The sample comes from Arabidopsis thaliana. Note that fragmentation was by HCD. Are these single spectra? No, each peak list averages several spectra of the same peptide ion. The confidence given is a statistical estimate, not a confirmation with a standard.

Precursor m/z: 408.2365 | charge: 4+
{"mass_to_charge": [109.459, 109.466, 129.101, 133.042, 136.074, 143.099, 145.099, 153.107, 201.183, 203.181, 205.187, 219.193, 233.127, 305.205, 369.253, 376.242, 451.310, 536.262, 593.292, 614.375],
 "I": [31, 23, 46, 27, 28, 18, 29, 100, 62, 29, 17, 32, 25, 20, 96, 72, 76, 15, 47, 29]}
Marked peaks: 451.310 (y1 +K(+304.21)); 614.375 (y2 +Y); 376.242 (b1 +(+304.21)-A); 536.262 (b2 +C(+57.02)); 593.292 (b3 +G); 133.042 (imm C(cam)); 136.074 (imm Y); 305.205 (cleaved tag)
Proposed sequence: (+304.21)-AC(+57.02)GVNIPYK(+304.21)
P(correct): 0.99
Calculated monoisotopic mass: 1628.9170 Da
Bond coverage: 5 of 8
Taxon: Arabidopsis thaliana
Stretches of unproven order: V4-P7